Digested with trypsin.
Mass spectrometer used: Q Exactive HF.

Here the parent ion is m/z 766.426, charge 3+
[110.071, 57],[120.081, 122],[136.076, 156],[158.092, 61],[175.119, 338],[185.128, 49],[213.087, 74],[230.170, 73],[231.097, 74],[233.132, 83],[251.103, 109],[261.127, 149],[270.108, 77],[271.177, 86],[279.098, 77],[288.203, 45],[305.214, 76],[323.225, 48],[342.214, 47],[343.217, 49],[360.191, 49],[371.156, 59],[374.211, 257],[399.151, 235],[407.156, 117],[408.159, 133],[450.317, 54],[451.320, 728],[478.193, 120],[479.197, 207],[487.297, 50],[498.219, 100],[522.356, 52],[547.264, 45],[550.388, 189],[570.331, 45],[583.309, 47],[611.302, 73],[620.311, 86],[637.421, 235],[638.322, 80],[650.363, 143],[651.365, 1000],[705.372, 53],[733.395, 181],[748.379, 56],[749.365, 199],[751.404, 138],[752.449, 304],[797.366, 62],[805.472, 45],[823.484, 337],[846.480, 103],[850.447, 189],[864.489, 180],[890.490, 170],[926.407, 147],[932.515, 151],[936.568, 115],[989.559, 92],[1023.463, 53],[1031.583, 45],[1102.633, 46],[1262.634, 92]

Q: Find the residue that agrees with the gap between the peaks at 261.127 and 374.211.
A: Gap 113.084: leucine or isoleucine (L/I), residue mass 113.084.

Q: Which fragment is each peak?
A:
  451.320 y1
  550.388 y2
  637.421 y3
  752.449 y4
  823.484 y5
  936.568 y6
  261.127 b2
  374.211 b3
  638.322 b5
  751.404 b6
  864.489 b7
  1262.634 b11
  805.472 y5-H2O
  620.311 b5-H2O
  733.395 b6-H2O
  846.480 b7-H2O
  233.132 a2
  270.108 internal-PDG
  399.151 internal-PDGE
  498.219 internal-PDGEV
  611.302 internal-PDGEVI
  136.076 imm. Y
  305.214 cleaved tag

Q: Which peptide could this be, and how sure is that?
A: M(ox)LIYTILPDGEVIADSVK(tmtpro)
How sure: 0.99

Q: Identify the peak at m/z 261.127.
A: The peak at m/z 261.127 is the ion b2, which here means the first 2 residues (ML), charge 1+.